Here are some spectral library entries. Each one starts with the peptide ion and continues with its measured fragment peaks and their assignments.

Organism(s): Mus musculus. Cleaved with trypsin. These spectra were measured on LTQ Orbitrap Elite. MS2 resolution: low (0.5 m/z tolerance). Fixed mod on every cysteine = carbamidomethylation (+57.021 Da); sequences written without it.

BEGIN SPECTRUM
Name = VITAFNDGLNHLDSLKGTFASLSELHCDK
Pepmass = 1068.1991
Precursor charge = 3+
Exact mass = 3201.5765
peak,m/z,Rel. Int.,Ion
1,367.37,16,b4-H2O
2,422.31,16,y3
3,559.33,16,y4
4,634.54,17,
5,672.47,33,y5
6,705.62,17,
7,761.65,28,b7
8,793.03,14,
9,801.42,19,y6
10,865.39,14,
11,888.55,32,y7
12,890.58,14,
13,897.84,31,
14,943.09,18,
15,949.74,17,
16,963.88,16,
17,964.64,19,
18,997.88,100,y27^3+
19,1001.64,14,y8
20,1002.65,14,
21,1020.69,20,
22,1026.33,16,
23,1049.25,16,b20-H2O^2+
24,1051.27,61,
25,1052.76,14,
26,1057.17,28,
27,1088.72,43,y9
28,1131.76,20,
29,1159.85,27,y10
30,1160.89,27,
31,1161.78,20,
32,1183.77,13,
33,1213.91,16,
34,1222.26,25,
35,1222.97,62,
36,1226.51,16,
37,1263.27,19,
38,1279.52,23,y23^2+
39,1280.17,28,
40,1294.31,13,
41,1298.98,15,
42,1307.03,45,y11
43,1307.91,29,y11 iso1
44,1337.30,51,
45,1364.57,15,
46,1410.17,58,y25^2+
47,1411.20,74,
48,1436.96,19,
49,1445.43,13,y26^2+
50,1446.24,31,
51,1446.95,23,y13-H2O
52,1464.84,74,y13
53,1465.82,48,y13 iso1
54,1467.09,29,
55,1479.44,15,
56,1487.45,31,
57,1488.28,14,
58,1496.17,49,y27^2+
59,1497.27,41,
60,1539.58,16,
61,1593.16,22,y14 or b15-H2O
62,1594.01,17,
63,1611.06,30,b15
64,1612.14,22,b15 iso1
END SPECTRUM
Conf.: almost certain